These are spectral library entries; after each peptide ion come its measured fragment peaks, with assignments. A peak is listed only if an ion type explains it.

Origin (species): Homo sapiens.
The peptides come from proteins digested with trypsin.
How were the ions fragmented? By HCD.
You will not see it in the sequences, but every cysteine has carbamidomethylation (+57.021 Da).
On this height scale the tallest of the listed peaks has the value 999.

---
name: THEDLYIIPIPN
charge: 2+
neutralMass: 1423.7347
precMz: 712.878
peaks:
  - [110.072, 41, "imm. H"]
  - [199.181, 35, "internal II-CO"]
  - [211.145, 37, "internal IP"]
  - [213.088, 53, "y2-NH3"]
  - [227.177, 46, "internal II"]
  - [230.114, 999, "y2"]
  - [440.247, 36, "y4"]
  - [483.190, 45, "b4"]
  - [596.270, 129, "b5"]
  - [759.333, 155, "b6"]
  - [872.418, 235, "b7"]
  - [985.498, 128, "b8"]
Probability: 0.99

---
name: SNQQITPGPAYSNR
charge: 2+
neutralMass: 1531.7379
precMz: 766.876
peaks:
  - [175.118, 131, "y1"]
  - [184.071, 40, "b2-H2O"]
  - [202.082, 143, "b2"]
  - [257.124, 120, "internal QQ"]
  - [313.113, 81, "b3-NH3"]
  - [330.141, 140, "b3"]
  - [376.193, 92, "y3"]
  - [440.187, 47, "b4-H2O"]
  - [441.175, 65, "b4-NH3"]
  - [458.199, 203, "b4"]
  - [539.254, 51, "y4"]
  - [571.283, 54, "b5"]
  - [707.357, 50, "y6"]
  - [764.376, 95, "y7"]
  - [844.386, 68, "y8-NH3"]
  - [861.422, 999, "y8"]
  - [962.471, 675, "y9"]
  - [1075.548, 263, "y10"]
  - [1203.623, 121, "y11"]
Probability: 0.99